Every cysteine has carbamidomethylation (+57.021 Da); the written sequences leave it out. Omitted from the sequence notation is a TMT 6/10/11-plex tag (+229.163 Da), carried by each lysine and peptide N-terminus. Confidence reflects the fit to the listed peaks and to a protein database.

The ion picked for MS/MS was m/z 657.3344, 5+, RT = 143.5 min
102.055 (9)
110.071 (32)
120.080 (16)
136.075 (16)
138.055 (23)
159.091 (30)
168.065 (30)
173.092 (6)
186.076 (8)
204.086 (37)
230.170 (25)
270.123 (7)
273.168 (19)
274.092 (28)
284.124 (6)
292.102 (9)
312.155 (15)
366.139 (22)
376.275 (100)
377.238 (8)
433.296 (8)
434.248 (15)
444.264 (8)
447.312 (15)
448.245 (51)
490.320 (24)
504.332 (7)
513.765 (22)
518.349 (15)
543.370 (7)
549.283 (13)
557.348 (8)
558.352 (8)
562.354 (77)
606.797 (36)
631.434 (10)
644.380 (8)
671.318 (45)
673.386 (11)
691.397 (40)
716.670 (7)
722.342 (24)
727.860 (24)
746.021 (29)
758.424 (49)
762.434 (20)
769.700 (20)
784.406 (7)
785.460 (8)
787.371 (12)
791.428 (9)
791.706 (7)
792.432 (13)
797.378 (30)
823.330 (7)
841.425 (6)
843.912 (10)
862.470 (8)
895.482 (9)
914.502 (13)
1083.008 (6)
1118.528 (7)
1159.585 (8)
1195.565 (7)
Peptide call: VDTVNHMADELINSGHSDAATIAEWK, 0.99
Mods: only the fixed ones; Precursor mass error: -1.1 ppm; Explained intensity: 61%; Cleavages seen: 18 of 25; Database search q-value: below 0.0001; Protein: Spectrin beta chain (SPTBN1, A0ABI7VQT8); Position in protein: 1757-1782; Species: Felis catus; Observed mass: 3281.636 Da; Residues whose order the peaks leave open: V1-D2, T3-V4, S14-D18, T21-I22
Peaks accounted for: {"E immonium": 102.06, "H immonium": 110.07, "W immonium": 159.09, "internal-AT": 173.09, "intact tag": 230.17, "y2-NH3²⁺": 273.17, "y1": 376.28, "b2": 444.26, "b6²⁺": 448.25, "b7²⁺": 513.77, "b8²⁺": 549.28, "y2": 562.35, "b9²⁺": 606.80, "b4": 644.38, "b10²⁺": 671.32, "y3-H2O": 673.39, "y3": 691.40, "b18³⁺": 722.34, "b11²⁺": 727.86, "b19³⁺": 746.02, "b5": 758.42, "y4": 762.43, "b20³⁺": 769.70, "b12²⁺": 784.41, "b13²⁺": 841.43, "b6": 895.48, "b18²⁺": 1083.01, "b19²⁺": 1118.53, "b9-NH3": 1195.57}

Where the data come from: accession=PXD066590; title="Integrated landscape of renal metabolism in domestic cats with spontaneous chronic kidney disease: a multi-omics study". Organism(s): Felis catus. Experimental condition: material: kidney cortex. Digestion: trypsin. Tandem mass spectra were obtained on Orbitrap Fusion Lumos.